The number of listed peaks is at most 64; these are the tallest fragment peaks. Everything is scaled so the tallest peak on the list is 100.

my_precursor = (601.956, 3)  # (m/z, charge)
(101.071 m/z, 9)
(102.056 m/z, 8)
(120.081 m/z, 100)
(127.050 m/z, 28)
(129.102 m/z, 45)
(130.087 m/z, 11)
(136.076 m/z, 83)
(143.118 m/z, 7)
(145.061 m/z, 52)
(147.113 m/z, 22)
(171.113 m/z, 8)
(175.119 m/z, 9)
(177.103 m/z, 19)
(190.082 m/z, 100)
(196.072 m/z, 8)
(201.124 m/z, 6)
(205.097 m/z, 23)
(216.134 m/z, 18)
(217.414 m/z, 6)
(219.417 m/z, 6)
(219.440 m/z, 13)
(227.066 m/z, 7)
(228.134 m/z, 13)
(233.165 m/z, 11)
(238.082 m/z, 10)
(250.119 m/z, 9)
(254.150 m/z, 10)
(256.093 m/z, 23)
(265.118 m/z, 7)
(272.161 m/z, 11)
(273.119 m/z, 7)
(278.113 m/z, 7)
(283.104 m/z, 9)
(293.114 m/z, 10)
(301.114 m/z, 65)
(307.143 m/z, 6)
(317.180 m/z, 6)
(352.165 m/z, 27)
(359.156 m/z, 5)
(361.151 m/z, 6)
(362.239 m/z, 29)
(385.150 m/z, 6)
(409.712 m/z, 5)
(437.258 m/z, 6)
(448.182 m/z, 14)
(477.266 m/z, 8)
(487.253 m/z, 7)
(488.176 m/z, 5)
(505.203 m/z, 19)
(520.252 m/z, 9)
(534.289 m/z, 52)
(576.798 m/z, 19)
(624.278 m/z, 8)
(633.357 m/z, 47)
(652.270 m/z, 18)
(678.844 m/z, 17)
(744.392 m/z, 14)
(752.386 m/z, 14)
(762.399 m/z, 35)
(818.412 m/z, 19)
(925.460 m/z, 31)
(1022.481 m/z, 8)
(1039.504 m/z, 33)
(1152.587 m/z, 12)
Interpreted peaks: 147.113 = y1 +K, 362.239 = y3 +SK, 477.266 = y4 +D, 534.289 = y5 +G, 633.357 = y6 +V, 317.180 = y6++, 762.399 = y7 +E, 925.460 = y8 +Y, 1039.504 = y9 +N, 520.252 = y9++, 1152.587 = y10 +I, 576.798 = y10++, 678.844 = y12++ +GF, 301.114 = b2 +(cam)-DQ, 448.182 = b3 +F, 505.203 = b4 +G, 652.270 = b5 +F, 129.102 = y1-H2O, 130.087 = y1-NH3, 744.392 = y7-H2O, 1022.481 = y9-NH3, 283.104 = b2-H2O, 488.176 = b4-NH3, 145.061 = a1, 273.119 = a2, 624.278 = a5, 177.103 = int. FG-CO, 205.097 = int. FG, 216.134 = int. SK, 228.134 = int. IN, 250.119 = int. NY-CO, 265.118 = int. YE-CO, 278.113 = int. NY, 293.114 = int. YE, 352.165 = int. FGF, 359.156 = int. VGDS, 101.071 = imm Q, 102.056 = imm E, 120.081 = imm F, 136.076 = imm Y
Top candidate: (cam)-DQFGFINYEVGDSKK, leaning; D(cam)QFGFINYEVGDSKK, doubtful
The peaks do not settle the modification site.

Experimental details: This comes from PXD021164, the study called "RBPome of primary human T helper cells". This sample is of Homo sapiens origin. UV crosslinking, oligo-dT capture, RNase A elution, acetone precipitation, urea denaturation, reduction/alkylation, Lys-C/trypsin digestion, C18 StageTip; EASY-nLC 1000, 50 cm C18 column, 100-min gradient, Q Exactive HF-X, DDA top 12 HCD, positive mode. Recorded for this sample: material: CD4+ T helper cells (TH0 culture); treatment: UV crosslinking; extract: oligo-dT RNA interactome capture eluate, RNase treated. Cleaved with trypsin. Fragment ions were generated by HCD.